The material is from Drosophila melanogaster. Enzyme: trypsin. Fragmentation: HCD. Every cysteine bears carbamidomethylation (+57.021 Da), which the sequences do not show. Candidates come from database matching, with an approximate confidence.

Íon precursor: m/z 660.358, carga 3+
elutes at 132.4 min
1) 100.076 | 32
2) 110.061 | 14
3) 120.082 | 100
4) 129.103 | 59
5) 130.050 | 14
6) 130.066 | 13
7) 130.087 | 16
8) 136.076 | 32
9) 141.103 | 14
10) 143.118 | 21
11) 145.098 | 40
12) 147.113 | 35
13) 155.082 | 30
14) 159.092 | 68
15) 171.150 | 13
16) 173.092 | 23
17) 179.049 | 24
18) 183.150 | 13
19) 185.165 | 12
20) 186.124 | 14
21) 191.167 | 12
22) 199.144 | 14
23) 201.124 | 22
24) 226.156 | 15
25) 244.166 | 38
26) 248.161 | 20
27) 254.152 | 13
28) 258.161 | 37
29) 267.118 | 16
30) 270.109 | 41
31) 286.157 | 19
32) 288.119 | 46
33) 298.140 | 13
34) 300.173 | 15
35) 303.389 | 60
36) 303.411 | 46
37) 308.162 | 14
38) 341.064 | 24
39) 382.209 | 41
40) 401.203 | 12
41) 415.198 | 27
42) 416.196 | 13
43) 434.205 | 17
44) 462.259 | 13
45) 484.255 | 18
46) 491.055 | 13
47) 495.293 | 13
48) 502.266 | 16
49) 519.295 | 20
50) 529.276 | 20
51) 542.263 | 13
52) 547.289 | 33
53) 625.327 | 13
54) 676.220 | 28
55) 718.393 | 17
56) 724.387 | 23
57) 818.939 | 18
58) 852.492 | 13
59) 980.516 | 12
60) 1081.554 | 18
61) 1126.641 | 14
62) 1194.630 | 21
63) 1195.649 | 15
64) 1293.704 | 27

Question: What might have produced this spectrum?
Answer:
#1 ATDLWVVIDNKVYDVTK: 0.99

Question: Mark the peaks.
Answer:
m/z 159.09: W immonium
m/z 129.10: y1-H2O
m/z 288.12: b3
m/z 270.11: b3-H2O
m/z 145.10: a2
m/z 147.11: y1
m/z 136.08: Y immonium
m/z 155.08: b2-H2O
m/z 1293.70: y11
m/z 415.20: internal DLW
m/z 173.09: b2
m/z 724.39: y6
m/z 1194.63: y10
m/z 248.16: y2
m/z 1081.55: y9
m/z 130.09: y1-NH3
m/z 852.49: y7
m/z 625.33: y5
m/z 462.26: y4
m/z 401.20: b4

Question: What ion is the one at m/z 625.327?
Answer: m/z 625.327: y5, the last 5 residues (YDVTK), charge 1+.

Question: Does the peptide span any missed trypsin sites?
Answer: Missed sites: 1, after K11.